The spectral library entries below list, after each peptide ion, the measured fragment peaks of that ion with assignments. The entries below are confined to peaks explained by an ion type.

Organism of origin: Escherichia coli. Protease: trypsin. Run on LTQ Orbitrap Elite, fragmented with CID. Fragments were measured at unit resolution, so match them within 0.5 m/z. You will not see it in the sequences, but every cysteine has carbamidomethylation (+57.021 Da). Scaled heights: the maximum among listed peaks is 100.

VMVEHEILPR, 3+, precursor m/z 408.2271
175.11, 9 y(1)+
203.16, 65 a(2)+
230.99, 34 b(2)+
272.01, 17 y(2)+
385.34, 9 y(3)+
447.30, 5 y(7)++
496.82, 100 y(8)++
562.68, 41 y(9)++
Est. probability: 98%

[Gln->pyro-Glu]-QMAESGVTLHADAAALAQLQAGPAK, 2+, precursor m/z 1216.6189
372.11, 25 y(4)+
443.12, 34 y(5)+ or b(4)+
530.20, 15 b(5)+
569.19, 12 b(6)-H2O+
570.15, 18 b(6)-NH3+
571.41, 13 y(6)+
686.25, 12 b(7)+
769.32, 17 b(8)-H2O+
795.42, 12 y(8)-NH3+
812.40, 42 y(8)+
813.39, 12 y(8)+ 13C
882.42, 18 b(9)-H2O+
883.41, 56 y(9)+
996.47, 41 y(10)+
997.55, 15 y(10)+ 13C
1031.10, 12 b(21)++
1037.42, 45 b(10)+
1038.49, 19 b(10)+ 13C
1067.64, 55 y(11)+
1068.84, 22 y(11)+ 13C
1108.25, 30 b(11)+
1109.13, 20 b(11)+ 13C
1138.64, 49 y(12)+
1139.51, 13 y(12)+ 13C
1209.61, 19 y(13)+
1294.71, 22 b(13)+
1324.56, 39 y(14)+
1325.73, 32 y(14)+ 13C
1365.40, 40 b(14)+
1366.53, 27 b(14)+ 13C
1395.64, 90 y(15)+
1396.72, 45 y(15)+ 13C
1436.44, 42 b(15)+
1437.51, 47 b(15)+ 13C
1532.70, 100 y(16)+
1533.63, 97 y(16)+ 13C
1549.65, 33 b(16)+
1620.53, 33 b(17)+
1645.96, 24 y(17)+
1647.07, 10 y(17)+ 13C
1729.91, 12 y(18)-NH3+
1746.93, 18 y(18)+
1861.64, 23 b(19)+
1989.87, 34 y(21)+ or b(20)+
Est. probability: 99%

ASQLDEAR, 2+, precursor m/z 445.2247
156.95, 16 y(1)-H2O+
159.07, 12 b(2)+
174.96, 18 y(1)+
245.99, 22 y(2)+
269.02, 18 b(3)-H2O+
287.00, 34 b(3)+
357.10, 20 y(3)-H2O+ or y(6)-H2O++
366.10, 50 y(6)++
372.10, 13 a(4)+
375.08, 26 y(3)+
400.05, 49 b(4)+
401.03, 6 b(4)+ 13C
409.57, 27 y(7)++
436.15, 54 parent-H2O++
490.11, 100 y(4)+
491.07, 14 y(4)+ 13C
515.07, 13 b(5)+
603.19, 79 y(5)+
604.17, 19 y(5)+ 13C
644.25, 4 b(6)+
715.16, 3 b(7)+
731.26, 25 y(6)+
732.21, 7 y(6)+ 13C
Est. probability: 99%

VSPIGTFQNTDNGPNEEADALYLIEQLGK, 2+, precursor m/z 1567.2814
574.19, 67 y(5)+
800.47, 35 y(7)+
812.49, 15 b(8)-H2O+
1076.77, 19 y(9)+
1147.77, 50 y(10)+
1160.49, 18 b(11)+
1262.77, 39 y(11)+
1263.71, 34 y(11)+ 13C
1333.79, 16 y(12)+
1462.73, 15 y(13)+
1474.21, 32 y(27)++
1591.71, 35 y(14)+
1653.74, 15 b(16)-H2O+
1802.85, 97 y(16)+
1804.01, 34 y(16)+ 13C
1841.76, 15 y(17)-H2O+
1859.86, 100 y(17)+
1861.01, 41 y(17)+ 13C
1871.72, 25 b(18)+
1973.81, 96 y(18)+
1974.89, 79 y(18)+ 13C
1986.76, 40 b(19)+
Est. probability: 99%

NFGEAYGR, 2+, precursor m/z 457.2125
175.06, 17 y(1)+
231.98, 11 y(2)+
233.93, 94 a(2)+
243.96, 9 b(2)-H2O+
261.89, 53 b(2)+
318.90, 17 b(3)+
395.11, 13 y(3)+
400.32, 16 y(7)++
448.35, 40 parent-H2O++
466.09, 32 y(4)+
467.16, 6 y(4)+ 13C
502.00, 5 b(5)-NH3+
595.38, 8 y(5)+
652.13, 100 y(6)+
653.15, 32 y(6)+ 13C
Est. probability: 99%